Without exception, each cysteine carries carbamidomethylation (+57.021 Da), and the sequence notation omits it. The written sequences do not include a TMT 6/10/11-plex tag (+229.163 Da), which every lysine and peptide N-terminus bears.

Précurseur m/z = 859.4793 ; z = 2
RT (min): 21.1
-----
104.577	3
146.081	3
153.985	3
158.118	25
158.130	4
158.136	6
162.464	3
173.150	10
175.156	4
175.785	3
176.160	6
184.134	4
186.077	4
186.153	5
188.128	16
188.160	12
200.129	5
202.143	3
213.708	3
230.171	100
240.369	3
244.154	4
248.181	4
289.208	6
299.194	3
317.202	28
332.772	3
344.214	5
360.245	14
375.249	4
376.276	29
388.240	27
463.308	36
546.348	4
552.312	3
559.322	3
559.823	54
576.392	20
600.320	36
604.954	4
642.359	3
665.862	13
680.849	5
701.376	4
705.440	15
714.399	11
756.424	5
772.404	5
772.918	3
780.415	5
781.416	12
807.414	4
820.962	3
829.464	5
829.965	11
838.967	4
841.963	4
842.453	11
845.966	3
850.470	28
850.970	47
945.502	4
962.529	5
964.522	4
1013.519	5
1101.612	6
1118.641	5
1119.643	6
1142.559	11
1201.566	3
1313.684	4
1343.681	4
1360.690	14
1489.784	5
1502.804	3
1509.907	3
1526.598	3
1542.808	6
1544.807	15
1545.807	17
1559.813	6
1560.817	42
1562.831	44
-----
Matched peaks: y1 +K (376.28), y2 +S (463.31), y3 +I (576.39), y4 +E (705.44), y6 +QE (962.53), y7 +R (1118.64), y7++ (559.82), y9++ +PD (665.86), y10++ +A (701.38), b1 +S (317.20), b2 +A (388.24), b4 +PD (600.32), b5 +R (756.42), b7 +QE (1013.52), b8 +E (1142.56), y6-NH3 (945.50), y7-NH3 (1101.61), y9-NH3 (1313.68), a1 (289.21), a2 (360.25), p-H2O++ (850.47), p-NH3++ (850.97), intact tag (230.17), y7 isotope (1119.64)
Best match: SAPDRQEEISK
Confidence: very high
Modified residues: only the fixed ones
Formula: C67[13C]8H126N18[15N]2O25
Calculated mass: 1716.9412 Da
Mass error: +1.7 ppm
Share of listed intensity explained: 55%
Bond coverage: 8 of 10
Observed mass: 1716.944 Da
Order not fixed by the main ion series: P3-D4, Q6-E7

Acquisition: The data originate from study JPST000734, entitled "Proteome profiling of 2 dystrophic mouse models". The sample material stems from Mus musculus. Conditions of this sample: strain: C57BL/6 background; material: tibialis anterior muscle; health: mixed: healthy and Duchenne muscular dystrophy models; time: 16 weeks of age; multiplexed genotypes: wild type, mdx, mdx52 (3 mice each); fraction: IEF fraction 59. Proteolysis was carried out with trypsin. The instrument was Q Exactive, and the fragmentation method was HCD.